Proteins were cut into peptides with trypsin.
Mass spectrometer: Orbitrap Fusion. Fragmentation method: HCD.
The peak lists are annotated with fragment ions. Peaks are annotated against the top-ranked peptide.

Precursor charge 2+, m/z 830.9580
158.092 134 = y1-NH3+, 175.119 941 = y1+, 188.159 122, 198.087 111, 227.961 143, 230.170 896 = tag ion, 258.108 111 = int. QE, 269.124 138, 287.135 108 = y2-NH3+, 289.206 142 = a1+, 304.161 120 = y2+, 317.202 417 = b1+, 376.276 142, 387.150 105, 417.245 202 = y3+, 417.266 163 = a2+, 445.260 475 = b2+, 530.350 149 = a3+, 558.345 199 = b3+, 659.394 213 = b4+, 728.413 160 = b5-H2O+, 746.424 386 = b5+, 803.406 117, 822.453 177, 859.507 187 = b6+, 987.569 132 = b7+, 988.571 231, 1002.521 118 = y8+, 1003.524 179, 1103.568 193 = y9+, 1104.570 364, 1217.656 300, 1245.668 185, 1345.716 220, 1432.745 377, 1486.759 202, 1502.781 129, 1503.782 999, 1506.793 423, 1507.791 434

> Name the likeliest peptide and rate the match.
(+229.16)-SQITSIQQEIER - confident

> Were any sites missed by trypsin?
No.

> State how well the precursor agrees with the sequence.
Expected m/z 830.9570; deviation +1.2 ppm.

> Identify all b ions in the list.
b1, b2, b3, b4, b5, b6 and b7.

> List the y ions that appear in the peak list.
y1, y2, y3, y8 and y9.